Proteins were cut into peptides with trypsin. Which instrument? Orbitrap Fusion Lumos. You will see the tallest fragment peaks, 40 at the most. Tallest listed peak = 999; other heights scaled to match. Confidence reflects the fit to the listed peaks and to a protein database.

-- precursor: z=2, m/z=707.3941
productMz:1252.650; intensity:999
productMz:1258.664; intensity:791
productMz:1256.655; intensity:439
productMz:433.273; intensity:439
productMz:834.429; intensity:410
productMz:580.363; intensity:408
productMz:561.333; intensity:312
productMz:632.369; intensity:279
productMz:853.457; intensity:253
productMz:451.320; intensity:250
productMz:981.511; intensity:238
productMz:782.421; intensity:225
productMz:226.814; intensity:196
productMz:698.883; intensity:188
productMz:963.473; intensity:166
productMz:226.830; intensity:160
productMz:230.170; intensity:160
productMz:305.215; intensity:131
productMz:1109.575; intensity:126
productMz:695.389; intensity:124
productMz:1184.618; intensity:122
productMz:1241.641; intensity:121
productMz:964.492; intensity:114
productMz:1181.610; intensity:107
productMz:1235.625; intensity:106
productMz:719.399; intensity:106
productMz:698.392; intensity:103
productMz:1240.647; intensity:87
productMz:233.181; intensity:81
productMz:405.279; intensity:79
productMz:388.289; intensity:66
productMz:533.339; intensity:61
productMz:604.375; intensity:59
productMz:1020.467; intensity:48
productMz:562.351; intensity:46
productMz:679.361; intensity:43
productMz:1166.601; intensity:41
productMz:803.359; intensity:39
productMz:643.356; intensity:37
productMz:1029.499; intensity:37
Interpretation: [TMTpro]-QQASDEK[TMTpro]
How sure: 99%
Modifications: a TMTpro tag on the N-terminus and a TMTpro tag on K7
Chemical formula: C47[13C]14H102N12[15N]4O21
Mass error: -1.4 ppm
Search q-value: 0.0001
Observed mass: 1412.774 Da
Order not fixed by the main ion series: none
Peaks accounted for:
m/z 451.320: y(1)
m/z 580.363: y(2)
m/z 695.389: y(3)
m/z 782.421: y(4)
m/z 853.457: y(5)
m/z 981.511: y(6)
m/z 433.273: b(1)
m/z 561.333: b(2)
m/z 632.369: b(3)
m/z 719.399: b(4)
m/z 834.429: b(5)
m/z 963.473: b(6)
m/z 562.351: y(2)-H2O
m/z 964.492: y(6)-NH3
m/z 405.279: a(1)
m/z 533.339: a(2)
m/z 604.375: a(3)
m/z 698.392: precursor-H2O(2+)
m/z 698.883: precursor-NH3(2+)
m/z 305.215: cleaved tag